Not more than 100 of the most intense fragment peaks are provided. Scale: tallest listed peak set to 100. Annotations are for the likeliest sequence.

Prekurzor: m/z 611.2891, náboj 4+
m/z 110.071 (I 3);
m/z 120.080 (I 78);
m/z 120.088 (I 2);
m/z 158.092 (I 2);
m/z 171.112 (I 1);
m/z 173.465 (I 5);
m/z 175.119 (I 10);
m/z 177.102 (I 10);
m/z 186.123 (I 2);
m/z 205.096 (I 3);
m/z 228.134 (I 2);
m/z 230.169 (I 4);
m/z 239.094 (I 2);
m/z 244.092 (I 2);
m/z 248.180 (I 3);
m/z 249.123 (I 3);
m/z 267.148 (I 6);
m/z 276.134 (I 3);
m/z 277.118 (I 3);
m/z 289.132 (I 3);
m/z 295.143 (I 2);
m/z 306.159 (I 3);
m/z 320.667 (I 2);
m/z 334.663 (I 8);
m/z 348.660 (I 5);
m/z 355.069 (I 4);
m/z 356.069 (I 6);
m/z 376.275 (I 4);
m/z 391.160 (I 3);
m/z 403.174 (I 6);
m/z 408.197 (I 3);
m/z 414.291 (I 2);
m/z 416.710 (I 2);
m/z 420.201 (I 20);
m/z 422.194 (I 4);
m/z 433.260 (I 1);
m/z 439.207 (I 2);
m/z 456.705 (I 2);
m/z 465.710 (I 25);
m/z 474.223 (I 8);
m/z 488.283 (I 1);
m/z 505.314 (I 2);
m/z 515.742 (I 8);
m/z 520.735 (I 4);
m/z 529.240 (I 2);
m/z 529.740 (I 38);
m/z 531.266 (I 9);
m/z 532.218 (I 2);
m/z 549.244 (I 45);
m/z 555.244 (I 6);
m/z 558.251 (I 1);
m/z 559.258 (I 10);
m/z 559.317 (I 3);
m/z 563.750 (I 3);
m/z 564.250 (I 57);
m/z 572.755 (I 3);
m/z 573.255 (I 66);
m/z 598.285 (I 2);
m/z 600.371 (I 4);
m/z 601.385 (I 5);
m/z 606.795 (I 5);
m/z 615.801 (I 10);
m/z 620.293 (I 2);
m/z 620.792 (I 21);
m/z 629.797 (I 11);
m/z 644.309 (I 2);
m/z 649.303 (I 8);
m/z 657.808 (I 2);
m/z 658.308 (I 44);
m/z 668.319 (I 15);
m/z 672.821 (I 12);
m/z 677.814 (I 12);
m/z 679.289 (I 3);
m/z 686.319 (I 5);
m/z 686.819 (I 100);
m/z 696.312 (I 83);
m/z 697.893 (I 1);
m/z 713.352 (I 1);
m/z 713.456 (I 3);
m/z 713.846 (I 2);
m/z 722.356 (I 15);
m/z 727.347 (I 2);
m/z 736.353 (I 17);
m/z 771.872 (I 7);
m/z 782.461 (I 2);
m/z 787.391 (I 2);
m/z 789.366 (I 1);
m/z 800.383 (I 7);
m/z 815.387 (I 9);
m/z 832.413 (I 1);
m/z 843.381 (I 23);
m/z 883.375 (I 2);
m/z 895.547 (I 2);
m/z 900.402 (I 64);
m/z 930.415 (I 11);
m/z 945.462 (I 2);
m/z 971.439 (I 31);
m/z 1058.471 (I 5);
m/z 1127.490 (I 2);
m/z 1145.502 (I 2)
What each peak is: 110.07 is imm H; 120.08 is imm F; 158.09 is y1-NH3; 171.11 is internal LG; 175.12 is y1; 177.10 is internal GF-CO; 205.10 is internal GF; 228.13 is internal LGG; 230.17 is tag ion; 244.09 is internal DQ; 249.12 is internal FE-CO; 267.15 is internal FF-CO; 276.13 is internal AGF; 277.12 is internal FE; 289.13 is y2-NH3; 295.14 is internal FF; 306.16 is y2; 334.66 is b4(2+); 348.66 is y5(2+); 391.16 is internal FDQ; 403.17 is y3-NH3; 408.20 is b5(2+); 420.20 is y3; 422.19 is y6(2+); 456.71 is b6-H2O(2+); 465.71 is b6(2+); 520.74 is b7-H2O(2+); 529.74 is b7(2+); 532.22 is y4-NH3; 549.24 is y4; 564.25 is b8-H2O(2+); 573.26 is b8(2+); 620.79 is b9-H2O(2+); 629.80 is b9(2+); 649.30 is b10-H2O(2+); 658.31 is b10(2+); 668.32 is b4; 677.81 is b11-H2O(2+); 679.29 is y5-NH3; 686.82 is b11(2+); 696.31 is y5; 727.35 is b12-H2O(2+); 736.35 is b12(2+); 771.87 is b13(2+); 787.39 is a5; 800.38 is b14(2+); 815.39 is b5; 843.38 is y6; 883.38 is y7-NH3; 900.40 is y7; 930.42 is b6; 971.44 is y8; 1058.47 is b7; 1127.49 is b8-H2O; 1145.50 is b8
First choice: (tmt)-EGDHFDQSLGGVAGFFENMR
Confidence: 0.99
Other contenders: none close
Mods: a TMT 6/10/11-plex tag on the N-terminus | Chemical formula: C104[13C]4H157N28[15N]O34S | Monoisotopic mass: 2441.1273 Da | Explained intensity: 84% | Cleavages seen: 16 of 19 | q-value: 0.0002 | Protein: PH domain-containing protein (CTHT_0043960, G0S8Z2) | Residues: 145-164 | Taxon: Chaetomium thermophilum | Measured neutral mass: 2441.127 Da | Order not shown by the fragments: E1-H4

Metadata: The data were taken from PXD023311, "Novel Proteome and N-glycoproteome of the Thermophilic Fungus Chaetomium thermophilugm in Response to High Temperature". This sample is of Thermochaetoides thermophila origin. Sample conditions: strain: CGMCC 3.17990; material: mycelium; medium: CCM medium; time: 3 days growth; temperature: 30, 50 and 55 °C mixed in one TMT set; fraction: 15. Digested with trypsin. The measurements used Q Exactive Plus as the mass spectrometer and HCD for fragmentation.